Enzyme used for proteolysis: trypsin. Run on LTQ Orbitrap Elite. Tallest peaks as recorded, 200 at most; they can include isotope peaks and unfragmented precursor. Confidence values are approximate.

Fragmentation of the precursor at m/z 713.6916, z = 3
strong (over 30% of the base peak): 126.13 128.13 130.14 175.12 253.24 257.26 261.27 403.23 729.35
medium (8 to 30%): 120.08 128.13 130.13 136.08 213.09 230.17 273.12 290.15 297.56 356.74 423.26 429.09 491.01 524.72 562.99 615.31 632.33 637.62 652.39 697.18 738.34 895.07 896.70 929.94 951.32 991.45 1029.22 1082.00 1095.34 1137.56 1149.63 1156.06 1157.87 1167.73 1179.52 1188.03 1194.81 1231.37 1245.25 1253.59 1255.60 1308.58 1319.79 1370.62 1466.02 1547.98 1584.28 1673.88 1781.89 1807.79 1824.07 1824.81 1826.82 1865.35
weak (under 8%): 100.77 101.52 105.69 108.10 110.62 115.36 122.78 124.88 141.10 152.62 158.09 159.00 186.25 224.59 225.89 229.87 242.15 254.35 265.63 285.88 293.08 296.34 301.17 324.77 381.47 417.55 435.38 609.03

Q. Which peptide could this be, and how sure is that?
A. (+229.16)-DK(+229.16)EESTFDNPDIDR
Match confidence: high

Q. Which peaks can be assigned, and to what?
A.
- 120.08: immonium F
- 126.13: tag reporter
- 128.13: tag reporter
- 128.13: tag reporter
- 130.13: tag reporter
- 130.14: tag reporter
- 158.09: y1-NH3
- 175.12: y1
- 230.17: whole tag
- 273.12: y2-NH3
- 290.15: y2
- 403.23: y3
- 615.31: y5
- 729.35: y6
- 991.45: y8
- 1179.52: y10
- 1308.58: y11

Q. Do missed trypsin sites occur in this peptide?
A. 1 left uncut: after K2.

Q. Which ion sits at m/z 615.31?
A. m/z 615.31 is due to y5, that is, the last 5 residues (PDIDR), charge 1+.